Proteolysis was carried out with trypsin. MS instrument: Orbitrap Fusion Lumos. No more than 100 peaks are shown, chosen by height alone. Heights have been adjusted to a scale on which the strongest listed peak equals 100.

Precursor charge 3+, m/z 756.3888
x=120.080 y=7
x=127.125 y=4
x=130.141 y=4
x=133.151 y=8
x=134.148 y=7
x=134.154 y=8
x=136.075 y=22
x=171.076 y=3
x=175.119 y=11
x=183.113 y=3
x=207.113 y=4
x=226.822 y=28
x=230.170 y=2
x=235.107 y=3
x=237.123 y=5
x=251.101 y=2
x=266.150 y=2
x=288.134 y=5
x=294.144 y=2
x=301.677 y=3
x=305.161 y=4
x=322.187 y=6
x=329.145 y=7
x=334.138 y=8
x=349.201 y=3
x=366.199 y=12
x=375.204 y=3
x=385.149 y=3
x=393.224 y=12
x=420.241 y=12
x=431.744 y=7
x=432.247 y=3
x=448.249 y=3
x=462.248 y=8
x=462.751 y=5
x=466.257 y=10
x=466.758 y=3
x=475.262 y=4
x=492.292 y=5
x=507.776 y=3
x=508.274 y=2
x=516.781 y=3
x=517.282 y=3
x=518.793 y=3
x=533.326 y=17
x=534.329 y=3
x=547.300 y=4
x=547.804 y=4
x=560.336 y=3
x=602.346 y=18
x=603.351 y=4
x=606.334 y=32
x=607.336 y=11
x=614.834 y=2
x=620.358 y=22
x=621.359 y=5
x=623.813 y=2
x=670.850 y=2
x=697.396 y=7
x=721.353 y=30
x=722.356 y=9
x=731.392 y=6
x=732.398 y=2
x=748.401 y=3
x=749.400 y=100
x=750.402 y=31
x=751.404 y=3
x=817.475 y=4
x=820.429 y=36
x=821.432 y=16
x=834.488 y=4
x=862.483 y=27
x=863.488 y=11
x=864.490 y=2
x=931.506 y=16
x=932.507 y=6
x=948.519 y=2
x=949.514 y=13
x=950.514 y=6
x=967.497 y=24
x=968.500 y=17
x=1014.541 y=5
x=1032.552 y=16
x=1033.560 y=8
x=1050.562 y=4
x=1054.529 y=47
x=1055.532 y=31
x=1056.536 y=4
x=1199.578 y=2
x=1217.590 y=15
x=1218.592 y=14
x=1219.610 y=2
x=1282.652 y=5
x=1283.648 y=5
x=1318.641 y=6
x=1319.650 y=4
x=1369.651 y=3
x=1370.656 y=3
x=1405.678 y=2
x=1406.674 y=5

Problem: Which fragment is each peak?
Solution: y1 +R at 175.119, y2 +F at 322.187, y3 +A at 393.224, y4 +V at 492.292, y5 +N at 606.334, y7 +VD at 820.429, y8 +F at 967.497, y9 +S at 1054.529, y10 +Y at 1217.590, y11 +T at 1318.641, y12 +S at 1405.678, b1 +[TMTpro]-D at 420.241, b2 +L at 533.326, b3 +S at 620.358, b4 +E at 749.400, b5 +L at 862.483, b6 +S at 949.514, b7 +T at 1050.562, y2-NH3 at 305.161, y4-NH3 at 475.262, y10-H2O at 1199.578, b3-H2O at 602.346, b4-H2O at 731.392, b6-H2O at 931.506, b7-H2O at 1032.552, b9-H2O at 1282.652, a5 at 834.488, internal SF-CO at 207.113, internal SF at 235.107, internal YS at 251.101, internal VDN at 329.145, F immonium at 120.080, Y immonium at 136.075, reporter at 127.125, reporter at 130.141, reporter at 133.151, reporter at 134.148, reporter at 134.154, b2 iso1 at 534.329, b3-H2O iso1 at 603.351, y5 iso1 at 607.336, b3 iso1 at 621.359, b4-H2O iso1 at 732.398, b4 iso1 at 750.402, b4 iso2 at 751.404, y7 iso1 at 821.432, b5 iso1 at 863.488, b5 iso2 at 864.490, b6-H2O iso1 at 932.507, b6 iso1 at 950.514, y8 iso1 at 968.500, b7-H2O iso1 at 1033.560, y9 iso1 at 1055.532, y9 iso2 at 1056.536, y10 iso1 at 1218.592, b9-H2O iso1 at 1283.648, y11 iso1 at 1319.650

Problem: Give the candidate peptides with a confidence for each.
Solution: [TMTpro]-DLSELSTYSFVDNVAFR (confidence 0.99)

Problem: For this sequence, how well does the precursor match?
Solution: The calculated value is m/z 756.3887, and the resulting error is +0.2 ppm.

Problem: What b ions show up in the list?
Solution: b1, b2, b3, b4, b5, b6 and b7.

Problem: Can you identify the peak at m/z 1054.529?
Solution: m/z 1054.529 is identified as y9, representing the last 9 residues (SFVDNVAFR), charge 1+.